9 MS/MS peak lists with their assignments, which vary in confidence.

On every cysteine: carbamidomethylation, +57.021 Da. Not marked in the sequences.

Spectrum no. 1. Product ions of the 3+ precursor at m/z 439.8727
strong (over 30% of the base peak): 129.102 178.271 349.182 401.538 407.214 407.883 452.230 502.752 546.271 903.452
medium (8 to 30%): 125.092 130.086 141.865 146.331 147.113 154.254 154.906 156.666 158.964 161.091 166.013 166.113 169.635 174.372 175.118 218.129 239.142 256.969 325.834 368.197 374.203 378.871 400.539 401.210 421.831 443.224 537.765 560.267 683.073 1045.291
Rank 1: KSTLS[Phospho]EDKSSR
Chance of being right: 0.95
Mods: phosphorylation on S5 | Elemental formula: C49H89N16O24P | Theoretical neutral mass: 1316.5973 Da | Share of listed intensity explained: 33% | Backbone bonds with an ion: 3 of 10
Peaks accounted for: y_10-H3PO4^2+ at 546.27 | y_8-H3PO4^2+ at 452.23 | y_3 at 349.18 | precursor-H3PO4^3+ at 407.21 | y_8-H3PO4 at 903.45 | y_9-H3PO4^2+ at 502.75 | y_4^2+ at 239.14 | y_1 at 175.12

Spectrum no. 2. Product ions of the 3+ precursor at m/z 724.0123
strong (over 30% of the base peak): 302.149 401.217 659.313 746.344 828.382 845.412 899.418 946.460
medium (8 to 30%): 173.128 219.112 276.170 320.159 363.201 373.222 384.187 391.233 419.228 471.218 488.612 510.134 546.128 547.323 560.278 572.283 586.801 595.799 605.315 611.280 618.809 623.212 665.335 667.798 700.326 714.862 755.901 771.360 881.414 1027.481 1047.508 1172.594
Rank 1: FKSPLS[Phospho]PANTTTVSSYFSR
Chance of being right: 0.90
Alternative assignments: FKS[Phospho]PLSPANTTTVSSYFSR [0.05]
Mods: phosphorylation on S6 | Elemental formula: C94H145N24O33P | Theoretical neutral mass: 2169.0144 Da | Share of listed intensity explained: 42% | Backbone bonds with an ion: 9 of 18
Peaks accounted for, assuming the first: y_6 at 746.34 | y_8 at 946.46 | y_7 at 845.41 | y_7-NH3 at 828.38 | y_5 at 659.31 | y_9 at 1047.51 | b_2 at 276.17 | y_4 at 572.28 | b_3 at 363.20 | b_16^2+ at 881.41 | int. PANT at 384.19

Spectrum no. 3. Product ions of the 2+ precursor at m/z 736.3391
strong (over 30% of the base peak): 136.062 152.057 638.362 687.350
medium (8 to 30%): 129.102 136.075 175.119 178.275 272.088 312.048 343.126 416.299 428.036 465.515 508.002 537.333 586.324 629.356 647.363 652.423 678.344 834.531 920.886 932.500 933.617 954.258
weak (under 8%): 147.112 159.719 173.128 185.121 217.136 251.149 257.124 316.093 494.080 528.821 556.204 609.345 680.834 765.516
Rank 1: SDS[Phospho]AVS[Phospho]IVHLKR
Chance of being right: 0.85
Alternative assignments: S[Phospho]DSAVS[Phospho]IVHLKR [0.15]
Mods: phosphorylation on S3 and phosphorylation on S6 | Elemental formula: C56H100N18O24P2 | Theoretical neutral mass: 1470.6633 Da | Share of listed intensity explained: 31% | Backbone bonds with an ion: 5 of 11
Peaks accounted for, assuming the first: precursor-H3PO4^2+ at 687.35 | y_5 at 652.42 | y_1 at 175.12 | y_10-H3PO4^2+ at 586.32 | y_7-H3PO4 at 834.53 | b_4-H3PO4 at 343.13 | y_7 at 932.50 | b_3-H3PO4 at 272.09 | y_3 at 416.30 | y_8-H3PO4 at 933.62 | y_6 at 765.52

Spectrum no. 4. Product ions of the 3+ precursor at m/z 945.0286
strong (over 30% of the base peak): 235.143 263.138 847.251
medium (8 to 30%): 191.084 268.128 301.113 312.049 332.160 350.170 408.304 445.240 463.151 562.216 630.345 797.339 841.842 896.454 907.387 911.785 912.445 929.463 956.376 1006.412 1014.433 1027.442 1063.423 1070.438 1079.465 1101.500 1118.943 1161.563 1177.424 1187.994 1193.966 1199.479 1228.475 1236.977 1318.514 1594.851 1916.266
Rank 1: no confident match

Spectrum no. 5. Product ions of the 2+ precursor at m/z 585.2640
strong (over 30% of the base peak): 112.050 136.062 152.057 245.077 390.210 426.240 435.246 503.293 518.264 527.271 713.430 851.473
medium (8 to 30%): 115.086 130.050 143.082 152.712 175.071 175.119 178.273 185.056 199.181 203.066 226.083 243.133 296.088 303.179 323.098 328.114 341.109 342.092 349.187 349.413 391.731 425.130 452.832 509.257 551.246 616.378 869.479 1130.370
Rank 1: DSSS[Phospho]PIISQR
Chance of being right: 0.98
Mods: phosphorylation on S4 | Elemental formula: C44H77N14O21P | Theoretical neutral mass: 1168.5125 Da | Share of listed intensity explained: 38% | Backbone bonds with an ion: 7 of 9
Peaks accounted for: y_3 at 390.21 | y_6 at 713.43 | y_4 at 503.29 | y_8-H3PO4^2+ at 435.25 | a_2 at 175.07 | y_5 at 616.38 | y_7-H3PO4^2+ at 391.73 | b_2 at 203.07 | y_1 at 175.12 | b_2-H2O at 185.06 | y_8-H3PO4 at 869.48 | y_2 at 303.18

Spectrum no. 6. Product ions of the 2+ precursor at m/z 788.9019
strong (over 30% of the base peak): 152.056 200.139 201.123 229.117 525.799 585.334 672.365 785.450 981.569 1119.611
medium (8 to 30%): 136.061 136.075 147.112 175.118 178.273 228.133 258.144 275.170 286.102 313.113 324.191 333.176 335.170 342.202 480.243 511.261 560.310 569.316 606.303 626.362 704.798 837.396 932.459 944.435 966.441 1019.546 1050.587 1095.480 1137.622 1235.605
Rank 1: EVLSS[Phospho]PVLSPNVQK
Chance of being right: 0.98
Mods: phosphorylation on S5 | Elemental formula: C66H114N17O25P | Theoretical neutral mass: 1575.7909 Da | Share of listed intensity explained: 60% | Backbone bonds with an ion: 8 of 13
Peaks accounted for: y_6 at 672.37 | y_5 at 585.33 | y_9 at 981.57 | b_2 at 229.12 | y_7 at 785.45 | a_2 at 201.12 | int. VQ-CO at 200.14 | y_10-H3PO4^2+ at 525.80 | y_1 at 147.11 | y_11 at 1235.61 | y_11-H3PO4 at 1137.62 | y_11-H3PO4^2+ at 569.32 | y_10-H3PO4 at 1050.59 | b_3-H2O at 324.19 | b_3 at 342.20 | y_2-NH3 at 258.14 | y_2 at 275.17 | int. VQ at 228.13

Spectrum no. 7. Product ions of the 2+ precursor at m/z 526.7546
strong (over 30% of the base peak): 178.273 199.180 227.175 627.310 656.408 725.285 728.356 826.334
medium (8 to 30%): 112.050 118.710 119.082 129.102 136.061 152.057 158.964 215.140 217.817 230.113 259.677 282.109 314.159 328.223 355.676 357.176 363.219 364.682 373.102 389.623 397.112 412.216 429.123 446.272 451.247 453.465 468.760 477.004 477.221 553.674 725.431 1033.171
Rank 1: none found

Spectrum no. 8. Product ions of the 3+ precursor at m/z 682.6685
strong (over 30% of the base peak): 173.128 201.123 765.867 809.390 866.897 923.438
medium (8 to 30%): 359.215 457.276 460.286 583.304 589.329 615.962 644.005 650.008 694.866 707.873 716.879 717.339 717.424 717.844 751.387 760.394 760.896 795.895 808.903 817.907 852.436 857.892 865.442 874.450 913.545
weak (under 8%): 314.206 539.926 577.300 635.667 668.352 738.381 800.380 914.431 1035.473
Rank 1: SLLDSPHDTS[Phospho]PVKETIAR
Chance of being right: 0.80
Alternative assignments: SLLDSPHDT[Phospho]SPVKETIAR [0.15]
Peaks accounted for, assuming the first: a_2 at 173.13 | b_2 at 201.12 | y_16^2+ at 923.44 | y_15^2+ at 866.90 | y_13^2+ at 765.87 | y_14^2+ at 809.39 | y_16-H3PO4^2+ at 874.45 | y_15-H3PO4^2+ at 817.91 | y_5 at 589.33 | y_16^3+ at 615.96 | y_8 at 913.55 | precursor-H3PO4^3+ at 650.01 | y_13-H3PO4^2+ at 716.88 | y_8^2+ at 457.28 | y_14-H3PO4^2+ M+1 at 760.90 | y_14-H3PO4^2+ at 760.39 | y_12^2+ M+1 at 717.84 | y_6^2+ at 359.22 | y_6 at 717.42 | y_12^2+ at 717.34 | y_4 at 460.29 | y_15-H2O^2+ at 857.89 | b_3 at 314.21 | y_12-H3PO4^2+ at 668.35 | y_14-H2O^2+ at 800.38 | b_10-H3PO4 at 1035.47 | y_16-H2O^2+ at 914.43

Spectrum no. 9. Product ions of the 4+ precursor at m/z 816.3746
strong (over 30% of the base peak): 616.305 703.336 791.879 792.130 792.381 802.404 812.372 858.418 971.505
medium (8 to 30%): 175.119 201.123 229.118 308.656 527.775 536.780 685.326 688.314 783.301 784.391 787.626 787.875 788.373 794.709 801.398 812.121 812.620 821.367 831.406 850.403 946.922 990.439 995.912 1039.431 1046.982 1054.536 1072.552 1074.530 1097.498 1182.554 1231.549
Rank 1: no peptide assigned

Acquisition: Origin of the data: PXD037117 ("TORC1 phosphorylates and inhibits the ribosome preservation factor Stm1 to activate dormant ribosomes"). The study's record names Saccharomyces cerevisiae and Homo sapiens. Mass spectrometer used: Orbitrap Fusion Lumos.